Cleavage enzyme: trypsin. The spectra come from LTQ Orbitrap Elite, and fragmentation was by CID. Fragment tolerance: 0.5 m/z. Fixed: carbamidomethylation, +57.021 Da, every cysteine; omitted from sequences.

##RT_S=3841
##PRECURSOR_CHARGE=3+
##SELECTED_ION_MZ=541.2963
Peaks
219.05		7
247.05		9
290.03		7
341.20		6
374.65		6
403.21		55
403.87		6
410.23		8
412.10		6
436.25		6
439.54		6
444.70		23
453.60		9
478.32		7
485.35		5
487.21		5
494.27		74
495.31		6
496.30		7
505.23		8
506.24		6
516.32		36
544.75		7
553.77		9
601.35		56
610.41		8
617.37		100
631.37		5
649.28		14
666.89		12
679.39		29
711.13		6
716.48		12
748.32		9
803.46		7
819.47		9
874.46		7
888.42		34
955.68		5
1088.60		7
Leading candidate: FVDSTVVASVTIIDR (high, 99%)
Modified residues: none
Chemical formula: C72H120N18O24
Calculated monoisotopic mass: 1620.8723 Da
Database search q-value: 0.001
Precursor neutral mass: 1620.867 Da
Peak annotations:
mz,ion
617.37,y5
494.27,b10-18^2
601.35,b12-18^2
403.21,y3
516.32,y4
888.42,b9-18
679.39,y13-18^2
444.70,b9-18^2
649.28,b6
666.89,b13^2
716.48,y6
553.77,b11^2
247.05,b2
453.60,b9^2
819.47,b8
748.32,b7
610.41,b12^2
410.23,b8^2
803.46,y7
1088.60,b11-18
290.03,y2
874.46,y8
219.05,a2
544.75,b11-18^2
478.32,y9-18^2
374.65,b7^2
487.21,y9^2